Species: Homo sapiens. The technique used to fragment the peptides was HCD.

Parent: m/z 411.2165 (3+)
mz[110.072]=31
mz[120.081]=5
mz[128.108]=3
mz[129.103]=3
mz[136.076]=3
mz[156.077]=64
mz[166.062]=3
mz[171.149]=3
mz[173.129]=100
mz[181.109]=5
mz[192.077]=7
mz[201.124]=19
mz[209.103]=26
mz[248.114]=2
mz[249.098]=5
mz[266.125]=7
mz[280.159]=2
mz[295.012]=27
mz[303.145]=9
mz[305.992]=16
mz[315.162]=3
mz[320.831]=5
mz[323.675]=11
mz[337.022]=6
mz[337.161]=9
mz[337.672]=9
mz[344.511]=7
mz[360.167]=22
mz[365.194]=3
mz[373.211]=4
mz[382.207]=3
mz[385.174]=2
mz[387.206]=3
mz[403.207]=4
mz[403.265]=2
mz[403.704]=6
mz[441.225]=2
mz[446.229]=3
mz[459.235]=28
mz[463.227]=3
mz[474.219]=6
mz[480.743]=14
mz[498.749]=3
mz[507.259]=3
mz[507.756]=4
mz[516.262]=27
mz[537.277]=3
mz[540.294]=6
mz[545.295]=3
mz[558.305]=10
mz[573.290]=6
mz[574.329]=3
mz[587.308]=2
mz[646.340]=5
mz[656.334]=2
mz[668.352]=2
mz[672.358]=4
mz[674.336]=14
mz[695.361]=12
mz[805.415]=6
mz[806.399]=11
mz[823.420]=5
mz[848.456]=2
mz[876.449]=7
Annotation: 173.129 = a2 | 156.077 = y1 | 110.072 = imm H | 459.235 = y4 | 516.262 = y9++ | 209.103 = internal AH | 360.167 = y3 | 201.124 = b2 | 480.743 = y8++ | 674.336 = b6 | 695.361 = y6 | 806.399 = y7-NH3 | 558.305 = y5 | 337.161 = internal AHQ | 337.672 = b6++ | 303.145 = y2 | 266.125 = internal HQ | 344.511 = y9+++ | 474.219 = internal AHQH | 403.704 = y7-NH3++ | 646.340 = a6 | 120.081 = imm F | 181.109 = internal AH-CO | 823.420 = y7 | 320.831 = y8+++ | 382.207 = y10+++ | 365.194 = internal QHV | 387.206 = b7++ | 537.277 = b5 | 441.225 = y4-H2O
Shortlist:
* SLAHQHVVGFH, very high
Modified residues: none | Elemental formula: C56H82N18O14 | Monoisotopic mass: 1230.6258 Da | Error: +1.5 ppm | Bonds covered: 10 of 10 | From protein: Serine/threonine-protein kinase PLK1 (PLK1, P53350) | Protein's organism: Homo sapiens | Residues whose order the peaks leave open: none